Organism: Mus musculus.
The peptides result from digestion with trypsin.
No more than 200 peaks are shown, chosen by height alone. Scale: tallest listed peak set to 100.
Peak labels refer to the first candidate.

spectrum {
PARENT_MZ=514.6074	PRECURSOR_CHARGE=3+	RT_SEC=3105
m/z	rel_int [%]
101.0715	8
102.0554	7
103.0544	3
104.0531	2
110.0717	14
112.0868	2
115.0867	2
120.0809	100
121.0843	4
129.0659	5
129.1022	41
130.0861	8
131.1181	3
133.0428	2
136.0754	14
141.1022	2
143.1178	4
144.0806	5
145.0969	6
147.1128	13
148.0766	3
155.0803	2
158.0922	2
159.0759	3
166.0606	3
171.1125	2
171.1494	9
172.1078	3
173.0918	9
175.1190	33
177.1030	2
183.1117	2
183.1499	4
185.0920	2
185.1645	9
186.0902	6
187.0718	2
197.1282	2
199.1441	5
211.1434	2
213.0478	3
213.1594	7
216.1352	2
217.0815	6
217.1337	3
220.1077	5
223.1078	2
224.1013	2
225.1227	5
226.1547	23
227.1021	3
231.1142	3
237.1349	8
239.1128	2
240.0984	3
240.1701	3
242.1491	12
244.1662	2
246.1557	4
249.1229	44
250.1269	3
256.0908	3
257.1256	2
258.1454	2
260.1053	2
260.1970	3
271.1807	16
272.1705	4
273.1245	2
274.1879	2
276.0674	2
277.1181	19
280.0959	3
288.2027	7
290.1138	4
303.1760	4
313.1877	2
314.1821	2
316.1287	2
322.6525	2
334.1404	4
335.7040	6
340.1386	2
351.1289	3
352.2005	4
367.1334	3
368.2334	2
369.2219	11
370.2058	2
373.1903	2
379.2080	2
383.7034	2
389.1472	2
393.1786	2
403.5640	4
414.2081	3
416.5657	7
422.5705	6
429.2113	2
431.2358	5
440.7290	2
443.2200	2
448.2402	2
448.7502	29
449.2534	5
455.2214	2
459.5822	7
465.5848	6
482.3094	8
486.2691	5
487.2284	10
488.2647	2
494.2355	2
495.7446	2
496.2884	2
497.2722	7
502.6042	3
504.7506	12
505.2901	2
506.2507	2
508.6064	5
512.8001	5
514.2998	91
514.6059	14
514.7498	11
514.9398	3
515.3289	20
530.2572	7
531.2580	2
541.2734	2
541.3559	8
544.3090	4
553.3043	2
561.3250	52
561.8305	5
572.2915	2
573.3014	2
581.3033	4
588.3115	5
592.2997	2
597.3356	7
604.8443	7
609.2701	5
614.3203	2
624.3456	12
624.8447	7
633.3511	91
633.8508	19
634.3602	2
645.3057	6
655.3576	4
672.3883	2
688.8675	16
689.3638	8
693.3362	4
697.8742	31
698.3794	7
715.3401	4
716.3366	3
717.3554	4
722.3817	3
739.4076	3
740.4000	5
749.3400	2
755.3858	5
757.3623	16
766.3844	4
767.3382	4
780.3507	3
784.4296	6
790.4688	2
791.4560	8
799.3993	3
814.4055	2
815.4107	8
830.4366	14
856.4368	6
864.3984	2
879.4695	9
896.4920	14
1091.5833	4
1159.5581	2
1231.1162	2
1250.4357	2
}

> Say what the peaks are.
imm. E 102.0554
imm. R-NH3 112.0868
imm. F 120.0809
imm. F isotope 121.0843
y1-NH3+ 158.0922
int. EG-CO 159.0759
y1+ 175.1190
int. PL-CO 183.1499
int. SP 185.0920
int. EG 187.0718
int. PL 211.1434
int. PK 226.1547
int. PE 227.1021
a2+ 249.1229
a2+ isotope 250.1269
y4++ 271.1807
b2+ 277.1181
int. SPK 313.1877
b3-H2O+ 316.1287
b3+ 334.1404
y5++ 335.7040
int. GSPK 370.2058
y10+++ 403.5640
y11+++ 422.5705
y7++ 448.7502
y7++ isotope 449.2534
y12+++ 465.5848
int. EPLR 496.2884
precursor-H2O+++ 508.6064
y8++ 512.8001
precursor+++ 514.6059
precursor+++ isotope 514.9398
y4+ 541.3559
y9++ 561.3250
y9++ isotope 561.8305
y10++ 604.8443
y11-H2O++ 624.3456
y11-H2O++ isotope 624.8447
y11++ 633.3511
y11++ isotope 633.8508
y12-H2O++ 688.8675
y12-H2O++ isotope 689.3638
y12++ 697.8742
y12++ isotope 698.3794
int. PEEPLR 722.3817
y7-NH3+ 879.4695
y7+ 896.4920

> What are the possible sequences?
FEGSPKPEEPLRR (almost certain)